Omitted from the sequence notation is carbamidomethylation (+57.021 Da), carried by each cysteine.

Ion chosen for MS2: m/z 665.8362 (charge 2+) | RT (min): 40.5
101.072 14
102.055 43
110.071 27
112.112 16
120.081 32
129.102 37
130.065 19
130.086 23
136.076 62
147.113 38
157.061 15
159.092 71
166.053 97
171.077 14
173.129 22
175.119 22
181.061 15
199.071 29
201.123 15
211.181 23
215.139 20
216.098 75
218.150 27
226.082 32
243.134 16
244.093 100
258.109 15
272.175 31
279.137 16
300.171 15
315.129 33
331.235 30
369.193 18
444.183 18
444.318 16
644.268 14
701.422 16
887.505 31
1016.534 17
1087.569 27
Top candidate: NEAEWQEILAK - secure, 99%
Mods: none | Mass error: +1.0 ppm | Protein: Scm-like with four MBT domains protein 1 (SFMBT1, Q9UHJ3) | Residues: 240-250 | Protein's organism: Homo sapiens | Observed mass: 1329.658 Da | Order not fixed by the main ion series: N1-E2, Q6-E7
Ions assigned:
ion	m/z
b2	244.09
a2	216.10
immonium W	159.09
immonium E	102.06
y1	147.11
y1-H2O	129.10
b3	315.13
b2-H2O	226.08
y7	887.51
y3	331.24
y2	218.15
y9	1087.57
y1-NH3	130.09
int(EI-CO)	215.14
y8	1016.53
int(EI)	243.13
y6	701.42
y4	444.32
int(QE)	258.11
y2-NH3	201.12
immonium Q	101.07

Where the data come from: The sample is from Homo sapiens. Digestion was done with trypsin. Precursors were fragmented using HCD; instrument: Q Exactive HF.